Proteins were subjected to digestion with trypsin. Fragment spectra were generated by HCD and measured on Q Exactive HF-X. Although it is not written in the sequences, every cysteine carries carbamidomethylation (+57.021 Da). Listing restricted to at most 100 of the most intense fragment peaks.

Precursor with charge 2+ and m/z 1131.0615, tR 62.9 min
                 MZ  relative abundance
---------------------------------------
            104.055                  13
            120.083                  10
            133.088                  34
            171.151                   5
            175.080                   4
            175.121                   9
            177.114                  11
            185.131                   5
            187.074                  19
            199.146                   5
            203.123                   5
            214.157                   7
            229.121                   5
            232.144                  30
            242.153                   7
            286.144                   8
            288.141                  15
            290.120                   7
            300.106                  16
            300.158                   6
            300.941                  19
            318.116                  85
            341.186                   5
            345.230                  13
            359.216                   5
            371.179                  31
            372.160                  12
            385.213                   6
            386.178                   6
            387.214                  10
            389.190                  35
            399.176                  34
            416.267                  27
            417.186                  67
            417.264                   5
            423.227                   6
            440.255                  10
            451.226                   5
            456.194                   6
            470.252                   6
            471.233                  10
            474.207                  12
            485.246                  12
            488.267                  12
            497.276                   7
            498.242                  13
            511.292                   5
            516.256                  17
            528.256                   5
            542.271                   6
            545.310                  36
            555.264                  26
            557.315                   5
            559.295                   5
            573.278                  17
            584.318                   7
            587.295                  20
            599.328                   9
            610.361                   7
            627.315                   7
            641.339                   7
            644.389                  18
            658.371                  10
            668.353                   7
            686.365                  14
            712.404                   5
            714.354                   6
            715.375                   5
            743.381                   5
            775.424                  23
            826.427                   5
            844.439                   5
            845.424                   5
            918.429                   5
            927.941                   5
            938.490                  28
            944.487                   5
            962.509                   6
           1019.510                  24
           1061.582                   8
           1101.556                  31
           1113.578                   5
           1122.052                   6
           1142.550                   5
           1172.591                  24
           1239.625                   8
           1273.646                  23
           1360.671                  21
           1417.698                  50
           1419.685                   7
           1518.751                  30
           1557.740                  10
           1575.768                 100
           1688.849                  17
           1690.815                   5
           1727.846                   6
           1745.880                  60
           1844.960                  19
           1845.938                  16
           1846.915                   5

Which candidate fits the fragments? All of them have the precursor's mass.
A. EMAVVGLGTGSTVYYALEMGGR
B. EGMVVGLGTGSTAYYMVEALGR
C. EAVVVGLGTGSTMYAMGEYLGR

Best fit: B

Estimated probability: 99%
Marked peaks: 175.121: y1+, 232.144: y2+, 345.230: y3+, 416.267: y4+, 545.310: y5+, 775.424: y7+, 938.490: y8+, 1101.556: y9+, 1172.591: y10+, 1273.646: y11+, 1360.671: y12+, 1417.698: y13+, 1518.751: y14+, 1575.768: y15+, 1688.849: y16+, 1745.880: y17+, 1844.960: y18+, 187.074: b2+, 318.116: b3+, 417.186: b4+, 516.256: b5+, 573.278: b6+, 686.365: b7+, 743.381: b8+, 844.439: b9+, 300.106: b3-H2O+, 399.176: b4-H2O+, 498.242: b5-H2O+, 555.264: b6-H2O+, 668.353: b7-H2O+, 826.427: b9-H2O+, 290.120: a3+, 389.190: a4+, 658.371: a7+, 1122.052: precursor-H2O++, 171.151: VV-CO internal, 185.131: AL internal, 199.146: VV internal, 229.121: VE internal, 242.153: ALG internal, 288.141: GMV internal, 300.158: VEA internal, 387.214: GMVV internal, 104.055: immonium M